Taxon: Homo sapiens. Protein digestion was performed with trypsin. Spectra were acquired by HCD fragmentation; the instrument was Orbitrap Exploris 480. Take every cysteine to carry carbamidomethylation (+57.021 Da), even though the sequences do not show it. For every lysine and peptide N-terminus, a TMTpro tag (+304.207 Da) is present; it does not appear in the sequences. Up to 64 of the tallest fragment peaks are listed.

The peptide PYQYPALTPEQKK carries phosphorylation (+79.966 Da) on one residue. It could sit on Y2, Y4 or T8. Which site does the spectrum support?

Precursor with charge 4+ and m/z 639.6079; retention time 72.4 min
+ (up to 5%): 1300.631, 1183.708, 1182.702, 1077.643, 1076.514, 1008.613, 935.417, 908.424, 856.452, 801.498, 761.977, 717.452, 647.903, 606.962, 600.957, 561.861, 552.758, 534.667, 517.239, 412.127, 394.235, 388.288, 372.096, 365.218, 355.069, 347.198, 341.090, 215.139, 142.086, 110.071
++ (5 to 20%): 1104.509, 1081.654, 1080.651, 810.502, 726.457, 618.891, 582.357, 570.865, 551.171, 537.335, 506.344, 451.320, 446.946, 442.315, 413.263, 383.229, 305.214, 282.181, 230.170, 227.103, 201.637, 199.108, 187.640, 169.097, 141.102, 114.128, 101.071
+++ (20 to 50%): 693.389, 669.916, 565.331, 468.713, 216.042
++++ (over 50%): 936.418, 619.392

The signal assigned to b2 at 565.331 and b3 at 693.389 is compatible with Y4 and not with Y2. The modification must be on Y4, not on T8, to fit y6++ at 669.916, b4 at 936.418 and b6 at 1104.509. The site is Y4, and the peptide is written PYQY[Phospho]PALTPEQKK.

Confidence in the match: very high
Assignments: 101.071 = immonium Q; 141.102 = internal PA-CO; 169.097 = internal PA; 199.108 = internal TP; 215.139 = internal LT; 216.042 = immonium Y(ph); 227.103 = internal PE; 282.181 = internal PAL; 305.214 = intact tag; 341.090 = internal Y[Phospho]P; 372.096 = internal QY[Phospho]; 383.229 = internal PALT; 412.127 = internal Y[Phospho]PA; 413.263 = y5+++; 442.315 = y2++; 446.946 = y6+++; 451.320 = y1; 506.344 = y3++; 537.335 = a2; 561.861 = y4-H2O++; 565.331 = b2; 570.865 = y4++; 619.392 = y5++; 669.916 = y6++; 693.389 = b3; 717.452 = y7-H2O++; 726.457 = y7++; 761.977 = y8++; 801.498 = y9-H2O++; 810.502 = y9++; 908.424 = a4; 936.418 = b4; 1076.514 = a6; 1104.509 = b6; 1300.631 = b8-H2O